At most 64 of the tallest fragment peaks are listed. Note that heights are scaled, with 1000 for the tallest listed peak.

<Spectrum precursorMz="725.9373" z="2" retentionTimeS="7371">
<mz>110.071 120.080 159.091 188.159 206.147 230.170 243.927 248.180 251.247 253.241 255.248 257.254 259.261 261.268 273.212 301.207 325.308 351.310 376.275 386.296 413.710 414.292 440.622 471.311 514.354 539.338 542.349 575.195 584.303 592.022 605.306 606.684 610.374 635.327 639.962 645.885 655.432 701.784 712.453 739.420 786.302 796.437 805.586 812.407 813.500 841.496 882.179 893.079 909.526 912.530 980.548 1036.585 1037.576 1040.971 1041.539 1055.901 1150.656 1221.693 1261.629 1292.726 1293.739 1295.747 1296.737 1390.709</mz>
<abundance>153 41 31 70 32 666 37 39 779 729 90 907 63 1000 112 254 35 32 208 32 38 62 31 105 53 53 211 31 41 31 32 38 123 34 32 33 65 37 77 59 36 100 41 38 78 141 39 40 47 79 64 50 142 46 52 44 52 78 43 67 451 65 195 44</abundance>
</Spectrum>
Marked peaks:
376.275 → y1+ +K(+229.16)
539.338 → y2+ +Y
610.374 → y3+ +A
739.420 → y4+ +E
796.437 → y5+ +G
909.526 → y6+ +L
980.548 → y7+ +A
1037.576 → y8+ +G
1150.656 → y9+ +L
301.207 → b1+ +(+229.16)-A
414.292 → b2+ +L
471.311 → b3+ +G
542.349 → b4+ +A
655.432 → b5+ +L
712.453 → b6+ +G
841.496 → b7+ +E
912.530 → b8+ +A
273.212 → a1+
386.296 → a2+
514.354 → a4+
813.500 → a7+
230.170 → intact tag
Interpretation: (+229.16)-ALGALGEAYK(+229.16), 99%
Mods: a TMT 6/10/11-plex tag on the N-terminus and a TMT 6/10/11-plex tag on K10
Chemical formula: C61[13C]8H113N13[15N]2O18
Monoisotopic mass: 1449.8597 Da
Cleavages seen: 9 of 9
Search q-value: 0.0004
Organism: Mytilus galloprovincialis

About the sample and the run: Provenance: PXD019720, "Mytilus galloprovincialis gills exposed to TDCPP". Source organism: Mytilus galloprovincialis. The sample: run type: fraction series; material: gills; mixed conditions: control, solvent control (acetone) and TDCPP 10 µg/L at 7 and 28 days; extract: high pH reversed-phase peptide fraction; fraction: fraction 5. Proteins were proteolysed with trypsin. Instrument of acquisition: LTQ Orbitrap Elite.